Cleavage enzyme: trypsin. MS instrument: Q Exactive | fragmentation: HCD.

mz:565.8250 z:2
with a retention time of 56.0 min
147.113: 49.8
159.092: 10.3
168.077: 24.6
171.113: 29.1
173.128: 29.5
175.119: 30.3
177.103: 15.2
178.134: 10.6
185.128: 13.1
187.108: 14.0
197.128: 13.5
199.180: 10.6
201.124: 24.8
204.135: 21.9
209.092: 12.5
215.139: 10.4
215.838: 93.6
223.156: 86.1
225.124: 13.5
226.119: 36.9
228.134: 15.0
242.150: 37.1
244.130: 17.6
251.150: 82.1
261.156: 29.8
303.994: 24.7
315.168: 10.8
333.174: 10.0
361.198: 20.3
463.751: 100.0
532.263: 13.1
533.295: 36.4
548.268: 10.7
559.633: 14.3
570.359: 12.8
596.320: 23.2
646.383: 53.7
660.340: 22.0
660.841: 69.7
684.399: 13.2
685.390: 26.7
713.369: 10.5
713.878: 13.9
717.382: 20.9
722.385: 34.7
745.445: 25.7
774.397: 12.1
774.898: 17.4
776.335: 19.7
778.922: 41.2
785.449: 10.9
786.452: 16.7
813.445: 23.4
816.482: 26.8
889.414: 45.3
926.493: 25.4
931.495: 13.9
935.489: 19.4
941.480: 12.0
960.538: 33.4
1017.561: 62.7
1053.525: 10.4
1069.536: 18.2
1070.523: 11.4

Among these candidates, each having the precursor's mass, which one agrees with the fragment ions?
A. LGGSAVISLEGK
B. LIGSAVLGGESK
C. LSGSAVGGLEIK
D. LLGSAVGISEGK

Option A, LGGSAVISLEGK. Totals of matched b and y ions: 13 for A, 2 for B, 3 for C and 5 for D.

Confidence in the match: almost certain, 99%
Annotated peaks: y1 at 147.113, b2 at 171.113, y2-NH3 at 187.108, y2 at 204.135, b3 at 228.134, b4 at 315.168, y3 at 333.174, y5 at 533.295, y6 at 646.383, b8 at 685.390, y7 at 745.445, y8 at 816.482, y10 at 960.538, y11 at 1017.561